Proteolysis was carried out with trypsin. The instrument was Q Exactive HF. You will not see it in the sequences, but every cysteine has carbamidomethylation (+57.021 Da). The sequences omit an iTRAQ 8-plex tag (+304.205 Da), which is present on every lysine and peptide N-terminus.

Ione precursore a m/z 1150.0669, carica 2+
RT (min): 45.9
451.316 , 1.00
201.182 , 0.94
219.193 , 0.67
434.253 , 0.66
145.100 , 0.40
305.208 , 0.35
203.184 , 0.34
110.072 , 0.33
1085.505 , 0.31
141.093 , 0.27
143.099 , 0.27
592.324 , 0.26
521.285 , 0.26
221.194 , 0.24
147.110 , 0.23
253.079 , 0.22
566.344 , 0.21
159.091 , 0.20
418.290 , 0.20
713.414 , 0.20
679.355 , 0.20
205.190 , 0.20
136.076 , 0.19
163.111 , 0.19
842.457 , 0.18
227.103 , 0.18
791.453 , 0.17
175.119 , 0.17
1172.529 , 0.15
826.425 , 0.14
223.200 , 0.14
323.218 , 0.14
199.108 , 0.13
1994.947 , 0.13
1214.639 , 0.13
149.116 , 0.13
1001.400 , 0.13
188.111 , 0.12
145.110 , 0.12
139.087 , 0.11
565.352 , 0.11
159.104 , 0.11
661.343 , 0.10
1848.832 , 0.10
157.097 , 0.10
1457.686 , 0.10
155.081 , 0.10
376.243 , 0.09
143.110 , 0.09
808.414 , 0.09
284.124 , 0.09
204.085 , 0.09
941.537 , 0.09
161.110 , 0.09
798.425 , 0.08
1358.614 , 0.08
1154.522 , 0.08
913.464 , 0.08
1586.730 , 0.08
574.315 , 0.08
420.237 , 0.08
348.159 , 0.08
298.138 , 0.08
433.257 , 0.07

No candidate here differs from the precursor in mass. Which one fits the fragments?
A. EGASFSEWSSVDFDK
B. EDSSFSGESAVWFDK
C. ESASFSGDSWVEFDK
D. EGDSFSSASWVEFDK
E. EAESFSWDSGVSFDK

ESASFSGDSWVEFDK, labeled C. Count of matched b and y ions: 6 for A, 6 for B, 18 for C, 13 for D and 6 for E.

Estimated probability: 99%
Fragment annotation: 159.091 = imm. W, 434.253 = b1, 451.316 = y1, 521.285 = b2, 566.344 = y2, 574.315 = b3-H2O, 592.324 = b3, 661.343 = b4-H2O, 679.355 = b4, 713.414 = y3, 798.425 = a5, 808.414 = b5-H2O, 826.425 = b5, 842.457 = y4, 913.464 = b6, 941.537 = y5, 1085.505 = b8, 1154.522 = b9-H2O, 1172.529 = b9, 1214.639 = y7, 1358.614 = b10, 1457.686 = b11, 1586.730 = b12, 1848.832 = b14